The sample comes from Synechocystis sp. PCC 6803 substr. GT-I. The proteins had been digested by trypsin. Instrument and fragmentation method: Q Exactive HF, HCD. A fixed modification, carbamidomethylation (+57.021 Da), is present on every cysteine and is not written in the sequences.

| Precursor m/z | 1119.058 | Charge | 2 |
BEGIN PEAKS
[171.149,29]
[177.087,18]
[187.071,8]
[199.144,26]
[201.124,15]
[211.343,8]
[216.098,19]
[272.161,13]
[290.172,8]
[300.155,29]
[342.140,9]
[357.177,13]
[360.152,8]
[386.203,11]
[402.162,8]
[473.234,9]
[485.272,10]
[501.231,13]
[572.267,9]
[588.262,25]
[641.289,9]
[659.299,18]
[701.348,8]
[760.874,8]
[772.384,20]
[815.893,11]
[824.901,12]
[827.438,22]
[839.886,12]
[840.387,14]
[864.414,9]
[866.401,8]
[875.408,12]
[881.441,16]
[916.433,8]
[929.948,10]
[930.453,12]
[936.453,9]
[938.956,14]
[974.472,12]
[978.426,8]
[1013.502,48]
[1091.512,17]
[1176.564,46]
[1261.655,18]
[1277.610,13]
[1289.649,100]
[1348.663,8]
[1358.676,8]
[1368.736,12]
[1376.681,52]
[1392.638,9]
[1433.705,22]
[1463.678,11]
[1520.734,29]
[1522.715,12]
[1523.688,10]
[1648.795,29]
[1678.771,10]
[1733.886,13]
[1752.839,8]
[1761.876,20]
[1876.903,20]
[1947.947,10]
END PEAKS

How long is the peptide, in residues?
It contains 22 residues.

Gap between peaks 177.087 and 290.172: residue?
For a gap of 113.085, the match is leucine or isoleucine (L/I), with residue mass 113.084.

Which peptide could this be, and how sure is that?
  VVSQADARGEYLSGSQLDALSA [almost certain]

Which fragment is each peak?
1289.65 b12, 1376.68 b13, 1013.50 b10, 1176.56 b11, 300.16 internal-LDA, 171.15 a2, 1648.80 b16, 1520.73 b15, 199.14 b2, 1433.71 b14, 827.44 b8, 1761.88 b17, 1876.90 b18, 216.10 internal-SQ, 1261.66 a12, 177.09 y2, 881.44 b17++, 201.12 internal-LS, 938.96 b18++, 272.16 y3-H2O, 357.18 internal-QLD, 1733.89 a17, 974.47 b19++, 824.90 b16++, 930.45 y10-H2O, 815.89 b16-H2O++, 386.20 internal-VSQA, 1947.95 b19, 485.27 b5, 929.95 b18-H2O++, 290.17 y3, 402.16 internal-SQAD, 360.15 internal-SGSQ, 187.07 internal-AD, 760.87 b15++, 1358.68 b13-H2O, 1752.84 y17

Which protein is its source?
C-phycocyanin beta subunit (cpcB, Q54714), residues 8 to 29.